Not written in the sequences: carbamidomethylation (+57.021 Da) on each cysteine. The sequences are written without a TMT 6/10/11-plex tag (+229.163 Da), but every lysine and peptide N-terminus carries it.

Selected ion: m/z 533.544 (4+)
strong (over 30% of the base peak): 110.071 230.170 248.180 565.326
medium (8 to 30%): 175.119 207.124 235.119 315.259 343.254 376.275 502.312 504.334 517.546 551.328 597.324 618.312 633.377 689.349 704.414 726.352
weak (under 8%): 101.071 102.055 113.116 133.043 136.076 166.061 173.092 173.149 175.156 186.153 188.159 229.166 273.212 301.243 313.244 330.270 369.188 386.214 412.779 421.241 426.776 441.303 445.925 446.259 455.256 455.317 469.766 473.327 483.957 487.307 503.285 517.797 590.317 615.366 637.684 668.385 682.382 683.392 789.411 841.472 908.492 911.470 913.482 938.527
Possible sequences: {"ICDAM(ox)KPHAEQK": "99%"}
Modifications: oxidation on M5 | Cleavages seen: 10 of 11 | Taxon: Oreochromis niloticus | Order not shown by the fragments: M5-K6
Assigned peaks:
  101.071 imm(Q)
  102.055 imm(E)
  110.071 imm(H)
  133.043 imm(C(cam))
  230.170 tag ion
  315.259 a1
  343.254 b1
  376.275 y1
  421.241 y5++
  469.766 y6++
  487.307 y2-NH3
  503.285 b2
  504.334 y2
  517.546 prec-CH4SO++++
  517.797 prec-CH4SO++++ M+1
  590.317 a3
  597.324 b6++
  615.366 y3-H2O
  618.312 b3
  633.377 y3
  689.349 b4
  704.414 y4
  841.472 y5
  938.527 y6

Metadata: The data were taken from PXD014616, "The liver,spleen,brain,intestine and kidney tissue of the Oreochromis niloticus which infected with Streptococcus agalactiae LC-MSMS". The biological source of the sample is Oreochromis niloticus niloticus. The sample: fraction: 10. Digested with trypsin. Fragment spectra were generated by HCD and measured on Q Exactive.